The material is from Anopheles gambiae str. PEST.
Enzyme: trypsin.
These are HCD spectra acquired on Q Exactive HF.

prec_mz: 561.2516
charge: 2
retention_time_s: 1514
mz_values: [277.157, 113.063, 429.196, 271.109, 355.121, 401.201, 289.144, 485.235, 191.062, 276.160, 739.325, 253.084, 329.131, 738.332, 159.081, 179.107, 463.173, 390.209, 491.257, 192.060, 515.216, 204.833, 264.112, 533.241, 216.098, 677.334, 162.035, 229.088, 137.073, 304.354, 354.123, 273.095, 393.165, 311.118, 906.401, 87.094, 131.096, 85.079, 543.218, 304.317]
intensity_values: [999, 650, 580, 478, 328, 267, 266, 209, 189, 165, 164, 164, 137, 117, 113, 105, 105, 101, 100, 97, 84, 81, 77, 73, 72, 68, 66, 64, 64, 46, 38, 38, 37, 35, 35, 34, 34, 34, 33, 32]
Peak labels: 390.209 y_4; 491.257 y_5 +T; 677.334 y_6 +W; 906.401 y_8 +ND; 216.098 b_2 +TN
Rank 1: TNNDWTGASR (strong, 90%)
Modifications: none; Chemical formula: C45H68N16O18; Theoretical neutral mass: 1120.4897 Da; Error: -1.0 ppm; Bond coverage: 4 of 9; Protein match: Glucosylceramidase (1281524, Q7PXX9); Neutral mass: 1120.489 Da